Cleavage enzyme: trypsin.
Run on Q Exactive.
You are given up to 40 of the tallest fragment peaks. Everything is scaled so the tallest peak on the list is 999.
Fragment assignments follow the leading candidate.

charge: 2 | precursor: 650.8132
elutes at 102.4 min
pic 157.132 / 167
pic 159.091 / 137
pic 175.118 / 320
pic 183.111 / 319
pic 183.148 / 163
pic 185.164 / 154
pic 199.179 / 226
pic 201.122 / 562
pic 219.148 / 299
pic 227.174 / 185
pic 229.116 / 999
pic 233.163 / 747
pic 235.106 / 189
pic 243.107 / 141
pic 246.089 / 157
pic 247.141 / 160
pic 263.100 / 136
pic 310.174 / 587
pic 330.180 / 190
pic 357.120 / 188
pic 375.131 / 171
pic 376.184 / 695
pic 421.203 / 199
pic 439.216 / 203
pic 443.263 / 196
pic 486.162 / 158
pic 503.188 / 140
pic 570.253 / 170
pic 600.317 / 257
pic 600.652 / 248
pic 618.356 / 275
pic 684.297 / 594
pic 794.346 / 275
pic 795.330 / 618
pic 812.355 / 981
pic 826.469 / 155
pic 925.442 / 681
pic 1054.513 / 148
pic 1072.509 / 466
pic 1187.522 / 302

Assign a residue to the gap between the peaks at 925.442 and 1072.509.
The distance between the peaks is 147.067, which fits the residue mass of phenylalanine (F), 147.068.

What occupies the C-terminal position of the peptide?
Lysine, i.e. K.

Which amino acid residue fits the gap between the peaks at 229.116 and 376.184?
Gap 147.068: phenylalanine (F), residue mass 147.068.

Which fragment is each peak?
y2 +YK	310.174
y3 +E	439.216
y4 +M	570.253
y5 +N	684.297
y6 +Q	812.355
y7 +I	925.442
y8 +F	1072.509
y9 +D	1187.522
b2 +LD	229.116
b3 +F	376.184
y3-H2O	421.203
y6-H2O	794.346
y6-NH3	795.330
a2	201.122
internal DF-CO	235.106
internal QN	243.107
internal NM	246.089
internal DF	263.100
internal NME-H2O	357.120
internal NME	375.131
internal QNME	503.188

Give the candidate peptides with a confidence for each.
1) LDFIQNMEYK (99%)

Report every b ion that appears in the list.
b2 and b3.

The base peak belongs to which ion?
The peak at m/z 229.116 comes from b2, that is, the first 2 residues (LD), charge 1+.

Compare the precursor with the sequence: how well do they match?
Calculation gives m/z 650.8157, hence an error of -3.9 ppm.

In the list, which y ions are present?
y2, y3, y4, y5, y6, y7, y8 and y9.